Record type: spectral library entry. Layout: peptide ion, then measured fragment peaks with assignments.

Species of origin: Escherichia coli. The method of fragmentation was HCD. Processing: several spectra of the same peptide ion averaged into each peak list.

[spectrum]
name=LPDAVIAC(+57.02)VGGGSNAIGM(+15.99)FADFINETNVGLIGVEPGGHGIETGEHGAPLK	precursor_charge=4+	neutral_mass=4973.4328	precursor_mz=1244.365
# MZ,Height,Ion
16.0000,1,
17.0000,1,
18.0000,1,
23.0000,1,
24.0000,1,
25.0000,2,
26.0000,2,
27.0000,2,
31.0000,2,
32.0000,2,
33.0000,4,
352.1320,18,internal GM(+15.99)F
357.2495,24,y3
397.2080,20,b4
434.2030,38,
468.2815,26,y5-NH3
497.2799,20,
533.2714,20,
538.1956,22,
567.3113,24,y11-H2O++
609.3612,54,b6
622.3677,18,y6
680.3990,33,b7
691.8410,100,
778.9011,55,y16++
826.4093,19,
834.4032,19,y17-H2O++
839.3778,21,
840.4176,31,b8
843.4103,18,y17++
909.4699,20,y9
921.4626,51,y19++
939.4994,54,b9
978.0004,25,y20++
982.9078,30,
996.5177,24,b10
1041.4399,17,
1063.0566,60,y22++
1098.4626,37,
1112.5760,25,y23++
1169.5988,18,y24++
1170.1115,30,y24++ isotope
1170.5977,22,y24++ 2nd isotope
1208.6140,25,y12
1220.1342,37,y25++
1221.6167,20,
1284.6499,29,y26++
1333.6639,26,
1341.6792,84,y27++
1382.6687,50,b15
1398.2295,41,y28++
1471.7352,31,y29++
1495.7521,46,b16
1529.2534,39,y30++
1556.7787,94,y16
1564.7678,34,y31++
1639.3048,31,
1685.8024,30,y17
1740.3291,29,y34++
1841.9084,41,y19
Confidence: confident